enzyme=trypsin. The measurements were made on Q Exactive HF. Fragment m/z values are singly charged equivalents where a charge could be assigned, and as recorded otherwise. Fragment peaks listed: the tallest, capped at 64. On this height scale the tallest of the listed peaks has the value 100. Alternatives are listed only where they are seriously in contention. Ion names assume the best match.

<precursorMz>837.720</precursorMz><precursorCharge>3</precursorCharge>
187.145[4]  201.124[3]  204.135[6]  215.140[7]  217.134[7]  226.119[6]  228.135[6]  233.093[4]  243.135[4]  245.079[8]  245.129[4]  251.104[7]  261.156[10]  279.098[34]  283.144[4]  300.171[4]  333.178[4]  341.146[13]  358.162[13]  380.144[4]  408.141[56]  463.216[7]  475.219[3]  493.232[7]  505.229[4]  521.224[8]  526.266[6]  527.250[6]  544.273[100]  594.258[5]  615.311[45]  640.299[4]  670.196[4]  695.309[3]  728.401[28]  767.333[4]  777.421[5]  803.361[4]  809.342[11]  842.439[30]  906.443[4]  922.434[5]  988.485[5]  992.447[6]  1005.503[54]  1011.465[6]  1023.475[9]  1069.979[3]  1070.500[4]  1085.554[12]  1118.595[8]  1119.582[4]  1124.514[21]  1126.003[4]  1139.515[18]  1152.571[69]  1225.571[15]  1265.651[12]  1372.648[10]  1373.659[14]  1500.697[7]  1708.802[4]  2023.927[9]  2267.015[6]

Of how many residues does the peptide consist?
22 amino acid residues.

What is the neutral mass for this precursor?
Neutral mass = 3 × (m/z − 1.00728) = 2510.138 Da.

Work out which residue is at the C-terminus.
The residue is lysine (K).

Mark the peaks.
217.13 = a(2), 245.13 = b(2), 261.16 = y(2), 341.15 = internal PQD, 463.22 = y(4), 594.26 = y(5), 695.31 = y(6), 803.36 = b(7), 809.34 = y(7), 922.43 = y(8), 1011.47 = b(9), 1023.48 = y(9), 1069.98 = y(19)^2, 1124.51 = y(10), 1126.00 = b(20)^2, 1139.52 = b(10), 1225.57 = y(11), 1372.65 = y(12), 1373.66 = y(12) iso1, 1500.70 = y(13), 1708.80 = y(15), 2023.93 = y(18), 2267.02 = y(20)

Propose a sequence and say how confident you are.
FPQDSLDAHQFTTTINTMSDNK [0.99]

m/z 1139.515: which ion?
The peak at m/z 1139.515 belongs to b(10), i.e. the first 10 residues (FPQDSLDAHQ), charge 1+.

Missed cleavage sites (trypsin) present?
Missed cleavages: none.

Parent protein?
Legumain (LOC100005356, A0A2R8QFW2), residues 127 to 148 (shared; other genes: 1).

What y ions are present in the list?
y2, y4, y5, y6, y7, y8, y9, y10, y11, y12, y13, y15, y18, y19 and y20.